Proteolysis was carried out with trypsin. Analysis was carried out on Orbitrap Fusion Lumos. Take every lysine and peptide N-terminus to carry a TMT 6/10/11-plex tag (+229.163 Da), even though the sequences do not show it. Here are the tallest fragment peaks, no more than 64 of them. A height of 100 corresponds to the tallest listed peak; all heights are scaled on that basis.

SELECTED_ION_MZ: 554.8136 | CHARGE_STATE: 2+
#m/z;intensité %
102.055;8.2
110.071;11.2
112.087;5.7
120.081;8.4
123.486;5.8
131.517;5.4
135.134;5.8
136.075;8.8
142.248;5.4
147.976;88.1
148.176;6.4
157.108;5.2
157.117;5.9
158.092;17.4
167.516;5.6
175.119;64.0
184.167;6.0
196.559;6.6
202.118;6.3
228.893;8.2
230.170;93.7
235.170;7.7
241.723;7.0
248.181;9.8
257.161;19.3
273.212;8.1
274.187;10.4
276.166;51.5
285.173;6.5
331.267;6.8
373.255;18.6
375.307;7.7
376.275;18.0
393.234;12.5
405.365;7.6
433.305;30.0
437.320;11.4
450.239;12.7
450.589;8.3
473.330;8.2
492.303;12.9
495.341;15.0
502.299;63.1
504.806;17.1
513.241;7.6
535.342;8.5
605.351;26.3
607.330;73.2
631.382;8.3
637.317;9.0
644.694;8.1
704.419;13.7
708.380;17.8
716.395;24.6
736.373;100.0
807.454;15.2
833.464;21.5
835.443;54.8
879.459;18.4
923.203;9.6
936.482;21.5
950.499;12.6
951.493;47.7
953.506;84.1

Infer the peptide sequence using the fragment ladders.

The precursor at m/z 554.8136, charge 2+, has a neutral mass of 1107.613 Da.

y-ion ladder, read starting at the C-terminus, from H2O plus a proton (19.018):
y1 175.119: +156.101 = R
y2 274.187: +99.068 = V
y3 373.255: +99.068 = V
y4 502.299: +129.044 = E
y6 716.395: +214.096 = perhaps D + V (order unknown)
From the final y ion to the full peptide (MH+): 392.22 = Y with the terminal +229.16

Series: b; read from: N-terminus; start: a proton (1.007):
b1 393.234: +392.227 = Y with the terminal +229.16
b2 492.303: +99.069 = V
b3 607.330: +115.027 = D
b4 736.373: +129.043 = E
b5 835.443: +99.070 = V
What is left from the last b ion to MH+ less water: 255.17 = perhaps R + V (order unknown)

Answer: the peptide is YVDEVVR, with calculated mass 1107.613 Da.

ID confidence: 0.99
Annotated peaks: 175.119 y1 | 274.187 y2 | 373.255 y3 | 502.299 y4 | 716.395 y6 | 393.234 b1 | 492.303 b2 | 607.330 b3 | 736.373 b4 | 835.443 b5 | 157.108 y1-H2O | 158.092 y1-NH3 | 257.161 y2-NH3 | 708.380 a4 | 102.055 imm(E) | 112.087 imm(R-NH3) | 136.075 imm(Y) | 230.170 intact tag